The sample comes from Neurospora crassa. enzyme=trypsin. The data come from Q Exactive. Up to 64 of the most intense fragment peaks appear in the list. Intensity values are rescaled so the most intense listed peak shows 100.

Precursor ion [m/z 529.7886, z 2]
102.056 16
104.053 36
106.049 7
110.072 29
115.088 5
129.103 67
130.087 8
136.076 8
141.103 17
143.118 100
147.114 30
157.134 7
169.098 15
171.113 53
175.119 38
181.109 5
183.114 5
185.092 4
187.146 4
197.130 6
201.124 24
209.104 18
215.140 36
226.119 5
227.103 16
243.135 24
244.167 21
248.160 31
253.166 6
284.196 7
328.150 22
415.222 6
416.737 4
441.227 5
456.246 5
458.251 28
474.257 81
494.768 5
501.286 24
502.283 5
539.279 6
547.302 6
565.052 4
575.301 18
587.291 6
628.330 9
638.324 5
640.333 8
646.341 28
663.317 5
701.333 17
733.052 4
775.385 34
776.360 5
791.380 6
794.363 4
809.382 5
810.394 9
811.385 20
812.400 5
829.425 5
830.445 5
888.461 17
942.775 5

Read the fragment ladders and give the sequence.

Converting the precursor at m/z 529.7886 (2+) to neutral mass gives 1057.563 Da.

y series read C-terminus first; origin at water plus a proton (19.018):
y1 147.114: +128.096 = K
y2 248.160: +101.046 = T
y4 474.257: +226.097 = possibly E + P (order not shown)
y5 575.301: +101.044 = T
y6 646.341: +71.040 = A
y7 775.385: +129.044 = E
y8 888.461: +113.076 = L/I
The gap from the last y ion to the whole peptide (MH+) is 170.11, which corresponds to possibly A + V, or G + L/I (order not shown)

The b series is read from the N-terminus and starts from a proton (1.007):
b2 171.113: +170.106 = possibly A + V, or G + L/I (order not shown)
b3 284.196: +113.083 = L/I

The steps fix [170.106 Da]LEAT[226.097 Da]TK, where a mass stands for residues that they leave open. Read L as L or I.

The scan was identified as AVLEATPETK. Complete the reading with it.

AV weighs 170.106, for the gap of 170.106.
PE weighs 226.095, for the gap of 226.097.
Calculated mass 1057.566 Da; observed 1057.563 Da.

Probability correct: 99%
Annotation:
143.118 a2
474.257 y4
129.103 y1-H2O
171.113 b2
775.385 y7
248.160 y2
147.114 y1
646.341 y6
328.150 int TPE
575.301 y5
888.461 y8
102.056 immonium E
628.330 y6-H2O
130.087 y1-NH3
284.196 b3
415.222 int LEAT
456.246 y4-H2O